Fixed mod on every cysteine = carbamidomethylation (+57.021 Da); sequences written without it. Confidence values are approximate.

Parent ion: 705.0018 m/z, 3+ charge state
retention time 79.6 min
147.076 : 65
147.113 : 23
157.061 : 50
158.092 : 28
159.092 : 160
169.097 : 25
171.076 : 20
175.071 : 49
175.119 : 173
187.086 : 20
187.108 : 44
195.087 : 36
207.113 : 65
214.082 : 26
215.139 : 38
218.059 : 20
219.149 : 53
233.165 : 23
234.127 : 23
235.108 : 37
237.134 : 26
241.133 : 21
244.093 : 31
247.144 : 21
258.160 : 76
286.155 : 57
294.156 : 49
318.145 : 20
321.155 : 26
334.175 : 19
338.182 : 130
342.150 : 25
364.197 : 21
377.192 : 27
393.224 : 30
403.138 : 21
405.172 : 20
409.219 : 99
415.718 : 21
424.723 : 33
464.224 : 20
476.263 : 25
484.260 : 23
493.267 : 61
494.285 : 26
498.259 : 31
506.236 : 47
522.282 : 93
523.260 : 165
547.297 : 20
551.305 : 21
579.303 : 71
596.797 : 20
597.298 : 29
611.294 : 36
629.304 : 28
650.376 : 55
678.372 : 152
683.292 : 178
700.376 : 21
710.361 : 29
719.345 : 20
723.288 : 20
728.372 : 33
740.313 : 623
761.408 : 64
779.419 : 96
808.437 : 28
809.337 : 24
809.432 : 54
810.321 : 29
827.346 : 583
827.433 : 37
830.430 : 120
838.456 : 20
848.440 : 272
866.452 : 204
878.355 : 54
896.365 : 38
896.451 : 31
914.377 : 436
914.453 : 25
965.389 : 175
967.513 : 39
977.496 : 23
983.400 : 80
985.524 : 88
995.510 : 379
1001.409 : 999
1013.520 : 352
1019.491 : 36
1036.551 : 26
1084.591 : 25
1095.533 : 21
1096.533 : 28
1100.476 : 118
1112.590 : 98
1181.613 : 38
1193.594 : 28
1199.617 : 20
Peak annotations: 147.076 = internal SS-CO; 157.061 = internal SS-H2O; 158.092 = y1-NH3; 159.092 = W immonium; 169.097 = internal VS-H2O; 175.071 = internal SS; 175.119 = y1; 187.108 = internal VS; 195.087 = internal HG; 207.113 = internal SF-CO; 218.059 = internal GC; 219.149 = internal FV-CO; 235.108 = internal SF; 237.134 = internal VH; 247.144 = internal FV; 258.160 = a2; 286.155 = b2; 294.156 = internal VHG; 321.155 = y2-NH3; 334.175 = internal SFV; 338.182 = y2; 342.150 = y5++; 393.224 = internal VVHG; 403.138 = internal GCNA; 405.172 = y7-H2O++; 409.219 = y3; 424.723 = b8-H2O++; 494.285 = a4; 498.259 = b9-H2O++; 506.236 = y4-NH3; 522.282 = b4; 523.260 = y4; 551.305 = a5; 579.303 = b5; 650.376 = a6; 678.372 = b6; 683.292 = y5; 723.288 = y6-NH3; 740.313 = y6; 761.408 = b7-H2O; 779.419 = b7; 809.337 = y7-H2O; 810.321 = y7-NH3; 827.346 = y7; 838.456 = a8; 848.440 = b8-H2O; 866.452 = b8; 896.365 = y8-H2O; 914.377 = y8; 983.400 = y9-H2O; 985.524 = a9; 995.510 = b9-H2O; 1001.409 = y9; 1013.520 = b9; 1084.591 = a10; 1100.476 = y10; 1112.590 = b10; 1181.613 = b11-H2O; 1199.617 = b11
Leading candidate: WVVHGVTSFVSSSGCNAYR
Match confidence: 0.99
PTMs: only the fixed ones
Formula: C93H137N27O28S
Theoretical neutral mass: 2111.9847 Da
Mass error: -0.5 ppm
Intensity explained: 83%
Bond coverage: 16 of 18
Protein match: pancreatic elastase (ELA3, E6ZF37)
Protein positions: 232-250
Protein's organism: Dicentrarchus labrax
Order not shown by the fragments: W1-V2, V3-H4

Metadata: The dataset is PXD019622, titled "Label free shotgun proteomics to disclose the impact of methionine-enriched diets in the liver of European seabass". Organism(s): Dicentrarchus labrax. The sample: material: liver; time: 85 days of feeding. Digestion protease: trypsin. What were the spectra measured on? Q Exactive.